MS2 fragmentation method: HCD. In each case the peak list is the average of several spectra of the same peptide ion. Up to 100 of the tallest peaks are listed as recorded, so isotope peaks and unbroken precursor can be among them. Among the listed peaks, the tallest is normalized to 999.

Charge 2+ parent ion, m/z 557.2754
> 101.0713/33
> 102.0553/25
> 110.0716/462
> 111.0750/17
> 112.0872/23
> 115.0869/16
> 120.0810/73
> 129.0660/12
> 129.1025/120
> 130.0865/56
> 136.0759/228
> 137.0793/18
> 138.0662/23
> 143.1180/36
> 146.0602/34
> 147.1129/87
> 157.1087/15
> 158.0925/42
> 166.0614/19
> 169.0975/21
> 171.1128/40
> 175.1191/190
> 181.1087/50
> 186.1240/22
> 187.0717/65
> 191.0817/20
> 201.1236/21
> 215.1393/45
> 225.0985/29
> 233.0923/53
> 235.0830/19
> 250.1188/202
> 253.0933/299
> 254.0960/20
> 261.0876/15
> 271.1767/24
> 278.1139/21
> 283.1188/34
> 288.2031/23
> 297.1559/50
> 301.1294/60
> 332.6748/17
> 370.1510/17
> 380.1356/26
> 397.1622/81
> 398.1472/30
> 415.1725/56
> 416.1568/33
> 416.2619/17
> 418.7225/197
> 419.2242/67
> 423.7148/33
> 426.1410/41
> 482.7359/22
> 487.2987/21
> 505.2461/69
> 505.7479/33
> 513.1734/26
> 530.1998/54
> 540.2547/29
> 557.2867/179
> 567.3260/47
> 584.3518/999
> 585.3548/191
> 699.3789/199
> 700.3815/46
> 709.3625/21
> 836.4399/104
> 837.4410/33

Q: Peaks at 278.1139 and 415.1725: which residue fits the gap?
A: The step is 137.0586; histidine (H) has residue mass 137.0589 and matches it.

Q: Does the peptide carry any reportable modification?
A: No reportable modification.

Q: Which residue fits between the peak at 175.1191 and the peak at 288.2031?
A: They sit 113.0840 apart, and that matches leucine or isoleucine (L/I) (residue mass 113.0841).

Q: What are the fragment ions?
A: 584.3518 -> y5, 110.0716 -> immonium H, 253.0933 -> internal-HD, 136.0759 -> immonium Y, 250.1188 -> a2, 699.3789 -> y6, 418.7225 -> y7^2+, 585.3548 -> y5 M+1, 175.1191 -> y1, 836.4399 -> y7, 397.1622 -> b3-H2O, 419.2242 -> y7^2+ M+1, 301.1294 -> internal-YH, 415.1725 -> b3, 530.1998 -> b4, 297.1559 -> internal-PAQ, 567.3260 -> y5-NH3, 700.3815 -> y6 M+1, 158.0925 -> y1-NH3, 416.1568 -> internal-YHD, 101.0713 -> immonium Q, 837.4410 -> y7 M+1, 398.1472 -> b3-NH3, 225.0985 -> internal-HD-CO, 513.1734 -> b4-NH3, 271.1767 -> y2-NH3, 288.2031 -> y2, 112.0872 -> immonium R-NH3, 278.1139 -> b2, 169.0975 -> internal-PA, 487.2987 -> y4, 254.0960 -> internal-HD M+1, 137.0793 -> immonium Y M+1, 111.0750 -> immonium H M+1, 416.2619 -> y3, 157.1087 -> y1-H2O, 261.0876 -> b2-NH3

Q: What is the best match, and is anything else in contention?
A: {"NYHDPAQLR": "confident, 99%"}

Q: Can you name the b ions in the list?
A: b2, b3 and b4.

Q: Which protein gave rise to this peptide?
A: Beta-hexosaminidase (nagZ, P75949), residues 35 to 43.